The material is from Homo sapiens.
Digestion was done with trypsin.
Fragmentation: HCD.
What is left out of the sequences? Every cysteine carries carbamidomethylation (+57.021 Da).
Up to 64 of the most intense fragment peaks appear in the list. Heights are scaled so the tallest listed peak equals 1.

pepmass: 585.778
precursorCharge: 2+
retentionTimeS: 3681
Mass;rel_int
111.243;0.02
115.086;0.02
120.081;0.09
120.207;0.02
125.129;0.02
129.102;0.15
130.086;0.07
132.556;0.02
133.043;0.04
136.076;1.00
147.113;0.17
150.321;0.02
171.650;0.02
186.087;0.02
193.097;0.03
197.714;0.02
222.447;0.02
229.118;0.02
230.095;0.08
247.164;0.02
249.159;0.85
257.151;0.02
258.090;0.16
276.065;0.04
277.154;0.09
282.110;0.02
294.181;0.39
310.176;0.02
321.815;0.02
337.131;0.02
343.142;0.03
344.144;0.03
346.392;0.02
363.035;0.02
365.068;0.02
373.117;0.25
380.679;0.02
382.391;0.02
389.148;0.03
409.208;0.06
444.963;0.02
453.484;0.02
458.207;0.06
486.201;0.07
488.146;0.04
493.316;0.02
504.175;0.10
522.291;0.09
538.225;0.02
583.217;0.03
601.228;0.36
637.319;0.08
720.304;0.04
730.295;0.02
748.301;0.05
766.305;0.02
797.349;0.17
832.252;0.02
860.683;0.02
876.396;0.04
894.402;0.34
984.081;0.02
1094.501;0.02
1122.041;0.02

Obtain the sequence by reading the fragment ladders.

Taking the precursor at m/z 585.778 with its charge of 2+, we get a neutral mass of 1169.541 Da.

Take water plus a proton (19.018) as the start and read the y series from the C-terminus:
y1 147.113: +128.095 = K
y2 294.181: +147.068 = F
y3 409.208: +115.027 = D
y4 522.291: +113.083 = L/I
y5 637.319: +115.028 = D
y6 797.349: +160.030 = C(+57.02)
y7 894.402: +97.053 = P
Delta mass, final y ion to intact peptide (MH+): 276.15 = possibly L/I + Y (order not shown)

These steps get as far as (276.15 Da)PCDLDFK, leaving the gaps open. I and L are not distinguished.

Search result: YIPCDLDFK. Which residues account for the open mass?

276.15: YI, 276.147 by calculation
Calculated mass 1169.543 Da; observed 1169.541 Da.

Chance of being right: 99%
Labelled peaks:
| m/z | ion |
|---|---|
| 136.076 | Imm-Y |
| 249.159 | a2 |
| 294.181 | y2 |
| 601.228 | internal PCDLD |
| 894.402 | y7 |
| 373.117 | internal PCD |
| 797.349 | y6 |
| 147.113 | y1 |
| 258.090 | internal PC |
| 129.102 | y1-H2O |
| 504.175 | internal CDLD |
| 277.154 | b2 |
| 120.081 | Imm-F |
| 522.291 | y4 |
| 230.095 | internal PC-CO |
| 637.319 | y5 |
| 486.201 | internal IPCD |
| 130.086 | y1-NH3 |
| 409.208 | y3 |
| 748.301 | internal PCDLDF |
| 876.396 | y7-H2O |
| 276.065 | internal CD |
| 133.043 | Imm-C(cam) |
| 344.144 | internal DLD |
| 389.148 | internal CDL |
| 229.118 | internal DL |